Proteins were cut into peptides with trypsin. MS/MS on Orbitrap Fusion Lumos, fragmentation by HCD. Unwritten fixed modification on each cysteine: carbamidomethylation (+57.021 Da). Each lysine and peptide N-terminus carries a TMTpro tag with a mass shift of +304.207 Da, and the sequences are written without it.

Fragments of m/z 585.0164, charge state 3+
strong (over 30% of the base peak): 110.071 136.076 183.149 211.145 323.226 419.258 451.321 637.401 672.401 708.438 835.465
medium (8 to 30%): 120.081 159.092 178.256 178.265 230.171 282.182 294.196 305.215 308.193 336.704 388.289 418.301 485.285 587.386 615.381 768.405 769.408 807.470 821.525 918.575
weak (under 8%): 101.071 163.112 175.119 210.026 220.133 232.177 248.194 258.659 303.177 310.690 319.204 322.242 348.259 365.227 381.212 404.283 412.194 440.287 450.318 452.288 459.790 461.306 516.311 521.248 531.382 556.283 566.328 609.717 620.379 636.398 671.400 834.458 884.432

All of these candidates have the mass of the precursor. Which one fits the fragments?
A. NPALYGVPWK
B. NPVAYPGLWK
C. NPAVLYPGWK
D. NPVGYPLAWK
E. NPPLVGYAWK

NPVGYPLAWK (D).

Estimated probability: 0.99
Peak assignments: 672.401 b(4), 451.321 y(1), 835.465 b(5), 136.076 immonium Y, 637.401 y(2), 419.258 b(1), 708.438 y(3), 183.149 PL-CO internal, 211.145 PL internal, 807.470 a(5), 305.215 tag ion, 615.381 b(3), 282.182 PLA internal, 159.092 immonium W, 918.575 y(5), 587.386 a(3), 821.525 y(4), 310.690 y(2)-NH3^2, 459.790 y(5)^2, 516.311 b(2), 319.204 y(2)^2, 620.379 y(2)-NH3